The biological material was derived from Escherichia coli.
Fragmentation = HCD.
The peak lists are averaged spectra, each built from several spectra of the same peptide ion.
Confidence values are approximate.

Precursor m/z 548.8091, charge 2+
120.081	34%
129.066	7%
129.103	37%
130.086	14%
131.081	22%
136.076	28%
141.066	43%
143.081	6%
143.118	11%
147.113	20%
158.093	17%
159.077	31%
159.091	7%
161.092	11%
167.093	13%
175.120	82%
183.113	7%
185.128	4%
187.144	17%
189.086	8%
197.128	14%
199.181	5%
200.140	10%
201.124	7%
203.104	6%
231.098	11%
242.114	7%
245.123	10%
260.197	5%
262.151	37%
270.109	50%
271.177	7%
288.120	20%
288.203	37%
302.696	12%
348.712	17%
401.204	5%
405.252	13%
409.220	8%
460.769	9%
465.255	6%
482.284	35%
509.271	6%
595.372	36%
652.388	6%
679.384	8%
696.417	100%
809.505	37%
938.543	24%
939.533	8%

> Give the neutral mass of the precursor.
Applying (m/z − 1.00728) × 2 yields 1095.604 Da.

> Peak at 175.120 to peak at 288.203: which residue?
For a gap of 113.083, the match is leucine or isoleucine (L/I), with residue mass 113.084.

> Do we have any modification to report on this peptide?
Affirmative: carbamidomethylation on H7.

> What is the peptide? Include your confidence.
1. GTEITLH(cam)LR (high, 99%)

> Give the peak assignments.
131.08	a2
141.07	b2-H2O
158.09	y1-NH3
159.08	b2
175.12	y1
203.10	internal-TE-CO
231.10	internal-TE
270.11	b3-H2O
271.18	y2-NH3
288.12	b3
288.20	y2
348.71	y5++
401.20	b4
405.25	y6++
409.22	internal-TLH(cam)
460.77	y7-H2O++
465.26	y3-NH3
482.28	y3
595.37	y4
679.38	y5-NH3
696.42	y5
809.51	y6
938.54	y7
939.53	y7 isotope

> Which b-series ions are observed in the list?
b2, b3 and b4.

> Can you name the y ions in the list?
y1, y2, y3, y4, y5, y6 and y7.

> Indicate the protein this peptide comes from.
Chaperone protein HtpG (htpG, P0A6Z3), residues 173 to 181.